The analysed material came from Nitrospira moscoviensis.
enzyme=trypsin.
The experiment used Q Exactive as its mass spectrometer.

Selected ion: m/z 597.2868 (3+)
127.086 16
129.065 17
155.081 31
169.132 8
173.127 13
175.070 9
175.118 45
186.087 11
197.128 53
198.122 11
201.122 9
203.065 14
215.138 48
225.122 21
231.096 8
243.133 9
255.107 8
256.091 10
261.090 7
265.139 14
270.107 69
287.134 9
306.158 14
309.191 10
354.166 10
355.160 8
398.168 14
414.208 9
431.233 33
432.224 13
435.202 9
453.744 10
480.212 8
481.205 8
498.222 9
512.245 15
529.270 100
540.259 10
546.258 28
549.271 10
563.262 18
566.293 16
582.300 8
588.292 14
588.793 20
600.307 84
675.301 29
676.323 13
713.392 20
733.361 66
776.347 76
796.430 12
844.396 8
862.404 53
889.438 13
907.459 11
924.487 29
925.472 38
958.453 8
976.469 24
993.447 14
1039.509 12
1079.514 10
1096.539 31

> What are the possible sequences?
* EIEGSLGQSLTEDQQR - 99%

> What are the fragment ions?
y1: 175.118
a2: 215.138
b2-H2O: 225.122
b2: 243.133
b3-H2O: 354.166
y3-NH3: 414.208
y3: 431.233
b5-H2O: 498.222
y4: 546.258
y5: 675.301
y6: 776.347
y7: 889.438
y8-H2O: 958.453
y8: 976.469

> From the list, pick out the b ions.
b2.